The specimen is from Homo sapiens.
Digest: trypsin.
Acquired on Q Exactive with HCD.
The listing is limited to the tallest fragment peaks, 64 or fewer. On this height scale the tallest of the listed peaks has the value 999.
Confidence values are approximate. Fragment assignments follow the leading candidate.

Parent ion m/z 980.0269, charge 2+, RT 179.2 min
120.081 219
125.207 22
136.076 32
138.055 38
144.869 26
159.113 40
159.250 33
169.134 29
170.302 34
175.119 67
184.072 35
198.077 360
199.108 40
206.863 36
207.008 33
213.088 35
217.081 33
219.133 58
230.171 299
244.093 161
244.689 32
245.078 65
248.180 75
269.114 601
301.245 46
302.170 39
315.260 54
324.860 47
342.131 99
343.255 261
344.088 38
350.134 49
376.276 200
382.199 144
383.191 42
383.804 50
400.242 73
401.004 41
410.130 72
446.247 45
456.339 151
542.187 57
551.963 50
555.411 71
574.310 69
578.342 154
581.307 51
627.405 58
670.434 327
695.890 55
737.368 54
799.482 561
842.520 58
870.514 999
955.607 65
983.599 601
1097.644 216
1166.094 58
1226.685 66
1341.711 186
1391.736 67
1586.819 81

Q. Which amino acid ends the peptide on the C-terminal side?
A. Leucine or isoleucine (L/I)

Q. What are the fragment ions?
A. 870.514 -> b6; 983.599 -> b7; 799.482 -> b5; 670.434 -> b4; 230.171 -> tag ion; 343.255 -> b1; 1097.644 -> b8; 1341.711 -> b10; 244.093 -> int. NE; 456.339 -> b2; 555.411 -> b3; 1226.685 -> b9; 245.078 -> int. DE; 955.607 -> a7; 219.133 -> y2; 842.520 -> a6; 315.260 -> a1; 217.081 -> int. DE-CO

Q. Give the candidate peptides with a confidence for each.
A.
1. [TMT6plex]-LIVDEAINEDNSVVSL, 99%

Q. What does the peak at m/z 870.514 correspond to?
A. The peak at m/z 870.514 is the ion b6, which here means the first 6 residues (LIVDEA), charge 1+.